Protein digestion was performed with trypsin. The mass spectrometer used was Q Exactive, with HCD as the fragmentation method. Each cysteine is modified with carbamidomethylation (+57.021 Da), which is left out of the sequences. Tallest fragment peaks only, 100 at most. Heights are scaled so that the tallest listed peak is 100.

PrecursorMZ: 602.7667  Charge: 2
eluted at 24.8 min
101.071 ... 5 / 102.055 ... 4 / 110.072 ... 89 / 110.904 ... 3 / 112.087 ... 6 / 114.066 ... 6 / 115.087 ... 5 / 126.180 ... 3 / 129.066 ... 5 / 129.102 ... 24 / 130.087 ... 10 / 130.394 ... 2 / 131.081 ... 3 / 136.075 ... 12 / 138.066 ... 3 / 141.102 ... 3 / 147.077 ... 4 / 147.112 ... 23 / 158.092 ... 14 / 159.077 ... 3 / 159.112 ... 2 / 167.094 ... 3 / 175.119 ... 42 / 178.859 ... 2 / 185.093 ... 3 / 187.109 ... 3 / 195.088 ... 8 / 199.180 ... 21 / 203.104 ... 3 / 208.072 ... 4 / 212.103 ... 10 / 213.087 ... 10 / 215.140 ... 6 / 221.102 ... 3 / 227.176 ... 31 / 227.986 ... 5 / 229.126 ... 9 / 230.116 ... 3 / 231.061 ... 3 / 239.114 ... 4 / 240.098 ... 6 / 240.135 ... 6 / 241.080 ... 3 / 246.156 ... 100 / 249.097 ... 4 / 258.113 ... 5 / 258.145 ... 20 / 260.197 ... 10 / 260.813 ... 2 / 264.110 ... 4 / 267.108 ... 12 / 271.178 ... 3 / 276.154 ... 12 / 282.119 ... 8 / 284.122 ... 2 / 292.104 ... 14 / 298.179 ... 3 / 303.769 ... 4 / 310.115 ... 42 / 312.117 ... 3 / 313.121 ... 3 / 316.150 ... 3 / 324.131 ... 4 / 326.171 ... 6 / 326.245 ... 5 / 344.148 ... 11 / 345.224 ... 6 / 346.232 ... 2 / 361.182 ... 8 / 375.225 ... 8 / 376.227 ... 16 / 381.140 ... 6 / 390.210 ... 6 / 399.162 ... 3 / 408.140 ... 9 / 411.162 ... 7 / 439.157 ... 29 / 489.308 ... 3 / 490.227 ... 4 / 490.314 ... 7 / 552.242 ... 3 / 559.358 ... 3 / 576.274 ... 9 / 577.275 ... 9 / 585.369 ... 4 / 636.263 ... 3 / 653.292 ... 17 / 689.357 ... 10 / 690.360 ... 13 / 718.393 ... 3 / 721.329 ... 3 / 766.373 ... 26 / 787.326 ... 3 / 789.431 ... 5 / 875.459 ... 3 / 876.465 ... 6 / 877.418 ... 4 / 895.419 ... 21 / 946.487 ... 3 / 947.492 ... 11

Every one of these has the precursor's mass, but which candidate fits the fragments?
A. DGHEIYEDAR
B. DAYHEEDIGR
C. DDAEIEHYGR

Selected: A, DGHEIYEDAR.

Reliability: very high
Fragment annotation: 102.055 immonium E, 110.072 immonium H, 112.087 immonium R-NH3, 136.075 immonium Y, 158.092 y1-NH3, 167.094 GH-CO internal, 175.119 y1, 195.088 GH internal, 229.126 y2-NH3, 239.114 HE-CO internal, 246.156 y2, 249.097 HE-H2O internal, 267.108 HE internal, 282.119 a3, 292.104 b3-H2O, 310.115 b3, 324.131 GHE internal, 361.182 y3, 408.140 YED internal, 411.162 a4, 439.157 b4, 490.227 y4, 552.242 b5, 636.263 y5-NH3, 653.292 y5, 766.373 y6, 895.419 y7
Probably mixed in: QEASVIGESGAR (2+, m/z 602.30): 390.210 y4, 576.274 y6, 689.357 y7, 875.459 y9